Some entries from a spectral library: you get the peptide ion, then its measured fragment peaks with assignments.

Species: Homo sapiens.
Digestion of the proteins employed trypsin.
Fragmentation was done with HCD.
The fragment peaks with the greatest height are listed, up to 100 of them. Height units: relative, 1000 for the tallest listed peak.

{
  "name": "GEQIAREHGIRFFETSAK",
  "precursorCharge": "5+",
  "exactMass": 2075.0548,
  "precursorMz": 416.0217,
  "m_z": [828.43, 819.42, 814.93, 785.41, 784.92, 776.40, 775.90, 771.41, 738.39, 737.88, 734.88, 734.38, 720.88, 720.39, 673.41, 647.35, 625.33, 622.32, 611.39, 588.32, 587.99, 582.31, 581.31, 578.31, 571.32, 566.83, 566.33, 550.63, 550.29, 546.62, 546.28, 544.62, 544.29, 540.61, 526.94, 523.61, 522.80, 517.94, 517.61, 514.28, 501.27, 497.01, 489.93, 487.33, 484.75, 480.60, 480.26, 474.92, 474.59, 469.25, 469.00, 468.76, 466.27, 464.75, 464.50, 457.26, 447.24, 441.49, 441.24, 437.58, 413.22, 409.72, 406.23, 359.69, 345.69, 328.69, 305.18, 303.16, 260.20, 244.17, 240.10, 231.12, 223.11, 218.15, 214.16, 201.12, 200.14, 197.13, 196.15, 187.07, 185.13, 173.13, 171.08, 159.09, 159.08, 157.13, 147.11, 143.12, 141.07, 136.08, 131.08, 130.09, 129.10, 129.07, 124.04, 120.08, 113.07, 110.07, 102.06, 101.07],
  "intensity": [91, 168, 90, 72, 63, 123, 85, 60, 61, 57, 140, 130, 67, 66, 142, 66, 124, 81, 58, 236, 96, 85, 76, 223, 79, 64, 63, 398, 239, 99, 78, 70, 57, 104, 79, 96, 117, 128, 120, 87, 180, 107, 144, 99, 68, 132, 64, 71, 60, 715, 676, 174, 200, 135, 100, 61, 102, 78, 57, 69, 81, 73, 149, 62, 269, 152, 205, 58, 84, 56, 120, 72, 79, 249, 81, 86, 71, 177, 80, 230, 62, 86, 59, 128, 696, 103, 793, 68, 758, 56, 130, 843, 1000, 227, 290, 444, 89, 272, 443, 124],
  "ion": ["", "", "", "", "", "", "", "b(13)++", "", "", "", "", "", "", "", "", "", "", "", "", "y(15)+++", "", "", "y(10)++", "", "", "", "y(14)+++ isotope", "y(14)+++", "", "b(10)++", "", "", "", "", "", "", "", "", "", "", "", "", "", "y(8)-NH3++", "", "", "", "", "", "", "", "", "", "", "", "", "", "", "", "", "", "y(4)", "", "", "", "y(3)", "", "", "", "", "", "", "y(2)", "", "y(2)-NH3", "y(2)-H2O", "", "", "b(2)", "", "", "", "", "a(2)", "", "y(1)", "", "", "", "", "y(1)-NH3", "y(1)-H2O", "", "", "F immonium", "", "H immonium", "E immonium", "Q immonium"]
}
ID confidence: 0.99